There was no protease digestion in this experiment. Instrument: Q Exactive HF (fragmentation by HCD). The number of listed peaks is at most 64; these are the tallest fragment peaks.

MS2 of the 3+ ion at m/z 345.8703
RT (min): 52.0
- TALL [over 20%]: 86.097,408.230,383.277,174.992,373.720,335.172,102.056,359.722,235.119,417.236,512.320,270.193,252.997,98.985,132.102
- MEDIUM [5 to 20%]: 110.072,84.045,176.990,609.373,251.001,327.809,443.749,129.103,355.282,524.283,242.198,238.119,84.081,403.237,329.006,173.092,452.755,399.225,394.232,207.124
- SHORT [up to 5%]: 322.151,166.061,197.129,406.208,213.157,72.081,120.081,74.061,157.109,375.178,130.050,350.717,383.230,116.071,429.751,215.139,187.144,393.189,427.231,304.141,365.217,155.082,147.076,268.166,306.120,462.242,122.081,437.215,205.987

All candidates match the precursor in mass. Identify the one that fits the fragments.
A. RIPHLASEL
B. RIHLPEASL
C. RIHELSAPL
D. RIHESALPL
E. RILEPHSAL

Result: E, RILEPHSAL. b and y ion matches: 3 for A, 4 for B, 3 for C, 3 for D and 10 for E.

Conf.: confident
Interpreted peaks: immonium E-H2O 84.045; immonium L/I 86.097; immonium E 102.056; immonium H 110.072; y1 132.102; int. PH-CO 207.124; int. PH 235.119; a2 242.198; b2 270.193; int. PHS-H2O 304.141; int. PHS 322.151; a3 355.282; b6++ 373.720; b3 383.277; int. PHSA 393.189; b7-H2O++ 408.230; b7++ 417.236; y4 427.231; b8-H2O++ 443.749; b8++ 452.755; b4 512.320; y5 524.283; b5 609.373